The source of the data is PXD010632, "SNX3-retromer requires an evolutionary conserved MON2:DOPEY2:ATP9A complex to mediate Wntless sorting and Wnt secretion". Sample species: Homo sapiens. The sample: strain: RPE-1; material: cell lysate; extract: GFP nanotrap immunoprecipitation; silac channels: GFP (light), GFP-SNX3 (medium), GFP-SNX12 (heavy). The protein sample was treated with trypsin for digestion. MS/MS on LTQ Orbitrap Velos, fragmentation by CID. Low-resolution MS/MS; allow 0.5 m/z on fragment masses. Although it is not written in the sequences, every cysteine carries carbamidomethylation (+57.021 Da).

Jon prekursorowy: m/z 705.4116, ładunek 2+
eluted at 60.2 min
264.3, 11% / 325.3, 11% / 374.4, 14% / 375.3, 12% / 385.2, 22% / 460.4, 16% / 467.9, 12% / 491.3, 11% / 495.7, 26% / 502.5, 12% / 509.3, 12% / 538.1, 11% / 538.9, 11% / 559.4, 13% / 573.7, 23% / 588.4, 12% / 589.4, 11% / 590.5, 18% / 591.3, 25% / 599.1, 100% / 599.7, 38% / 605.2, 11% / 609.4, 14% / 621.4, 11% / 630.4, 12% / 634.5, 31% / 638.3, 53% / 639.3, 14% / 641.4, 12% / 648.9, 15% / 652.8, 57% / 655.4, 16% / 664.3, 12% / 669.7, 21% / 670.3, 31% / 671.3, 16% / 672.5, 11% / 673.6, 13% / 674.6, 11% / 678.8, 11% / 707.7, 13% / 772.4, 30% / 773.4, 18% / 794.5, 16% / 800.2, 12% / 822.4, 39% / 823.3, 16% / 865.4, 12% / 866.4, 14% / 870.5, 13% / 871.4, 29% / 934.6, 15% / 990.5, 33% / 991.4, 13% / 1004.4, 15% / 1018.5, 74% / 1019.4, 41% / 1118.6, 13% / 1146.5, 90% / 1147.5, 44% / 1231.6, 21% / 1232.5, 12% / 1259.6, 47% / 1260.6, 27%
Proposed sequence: AAGFER(+6)PSPVQLK(+4) (99%)
Backbone bonds with an ion: 9 of 12; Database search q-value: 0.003; Protein match: Probable ATP-dependent RNA helicase DDX20 (DDX20, Q9UHI6); Location: 79-91
Peak labels:
ion	m/z
y2	264.3
y4	491.3
y5	588.4
y7	772.4
y8	934.6
y8(2+)	467.9
y11(2+)	634.5
y12(2+)	670.3
b6	638.3
b8	822.4
b9(2+)	460.4
b10	1018.5
b11	1146.5
b12	1259.6
b12(2+)	630.4
a11	1118.6
a12	1231.6
b6 isotope	639.3
y7 isotope	773.4
b8 isotope	823.3
b10 isotope	1019.4
b11 isotope	1147.5
b12 isotope	1260.6